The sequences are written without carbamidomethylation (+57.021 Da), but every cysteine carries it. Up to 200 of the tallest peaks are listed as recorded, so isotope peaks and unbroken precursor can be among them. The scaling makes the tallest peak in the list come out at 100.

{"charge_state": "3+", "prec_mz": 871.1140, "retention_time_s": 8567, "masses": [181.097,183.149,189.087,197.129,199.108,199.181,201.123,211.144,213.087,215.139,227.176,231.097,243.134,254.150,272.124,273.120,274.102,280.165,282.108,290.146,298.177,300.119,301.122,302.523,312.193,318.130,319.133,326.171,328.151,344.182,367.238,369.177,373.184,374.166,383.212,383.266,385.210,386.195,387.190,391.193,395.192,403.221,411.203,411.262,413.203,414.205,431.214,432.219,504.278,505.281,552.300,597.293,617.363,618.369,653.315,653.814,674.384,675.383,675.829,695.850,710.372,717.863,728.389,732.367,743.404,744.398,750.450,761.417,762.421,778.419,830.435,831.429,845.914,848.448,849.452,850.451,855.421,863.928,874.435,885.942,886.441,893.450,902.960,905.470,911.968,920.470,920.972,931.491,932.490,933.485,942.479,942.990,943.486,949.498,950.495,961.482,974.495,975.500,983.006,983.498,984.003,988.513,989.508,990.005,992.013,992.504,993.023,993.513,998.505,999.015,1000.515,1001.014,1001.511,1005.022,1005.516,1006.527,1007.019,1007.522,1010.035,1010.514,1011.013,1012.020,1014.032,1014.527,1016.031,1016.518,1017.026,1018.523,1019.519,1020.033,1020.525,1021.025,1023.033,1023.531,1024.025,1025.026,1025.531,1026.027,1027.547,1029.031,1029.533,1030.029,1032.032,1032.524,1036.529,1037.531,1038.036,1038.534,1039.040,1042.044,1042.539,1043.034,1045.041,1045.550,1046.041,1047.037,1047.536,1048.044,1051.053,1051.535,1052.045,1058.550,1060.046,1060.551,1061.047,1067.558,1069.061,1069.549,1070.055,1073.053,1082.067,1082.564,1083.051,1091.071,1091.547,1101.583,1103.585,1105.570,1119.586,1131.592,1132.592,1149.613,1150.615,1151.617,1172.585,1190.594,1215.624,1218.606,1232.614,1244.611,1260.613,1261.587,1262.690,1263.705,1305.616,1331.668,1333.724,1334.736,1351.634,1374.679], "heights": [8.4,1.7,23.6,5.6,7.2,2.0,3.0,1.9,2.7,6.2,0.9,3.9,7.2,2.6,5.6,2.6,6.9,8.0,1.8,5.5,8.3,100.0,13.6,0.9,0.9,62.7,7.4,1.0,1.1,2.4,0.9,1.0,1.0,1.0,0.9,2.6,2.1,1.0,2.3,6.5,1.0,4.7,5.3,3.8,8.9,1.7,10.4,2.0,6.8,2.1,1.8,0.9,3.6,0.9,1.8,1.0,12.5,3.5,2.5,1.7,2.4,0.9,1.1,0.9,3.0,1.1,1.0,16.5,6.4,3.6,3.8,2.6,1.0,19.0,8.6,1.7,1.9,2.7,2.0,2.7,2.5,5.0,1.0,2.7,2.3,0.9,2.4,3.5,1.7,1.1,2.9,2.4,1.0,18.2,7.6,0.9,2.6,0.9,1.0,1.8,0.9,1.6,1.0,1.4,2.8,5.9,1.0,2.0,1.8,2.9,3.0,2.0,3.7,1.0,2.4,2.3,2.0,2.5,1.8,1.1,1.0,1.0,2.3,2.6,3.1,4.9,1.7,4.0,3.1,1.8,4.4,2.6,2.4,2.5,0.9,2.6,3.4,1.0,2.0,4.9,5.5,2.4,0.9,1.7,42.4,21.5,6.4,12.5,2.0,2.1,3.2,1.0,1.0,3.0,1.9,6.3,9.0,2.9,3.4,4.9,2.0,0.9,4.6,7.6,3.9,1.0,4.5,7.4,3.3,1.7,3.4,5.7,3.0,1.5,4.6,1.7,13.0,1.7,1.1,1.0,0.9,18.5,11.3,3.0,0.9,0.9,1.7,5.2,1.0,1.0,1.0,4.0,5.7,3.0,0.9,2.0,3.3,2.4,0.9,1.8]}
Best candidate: unidentified

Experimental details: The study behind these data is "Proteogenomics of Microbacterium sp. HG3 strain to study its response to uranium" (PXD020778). In terms of species, the sample is from Microbacterium sp. Conditions of this sample: strain: HG3. The proteins underwent trypsin digestion. The instrument in this experiment was Q Exactive HF.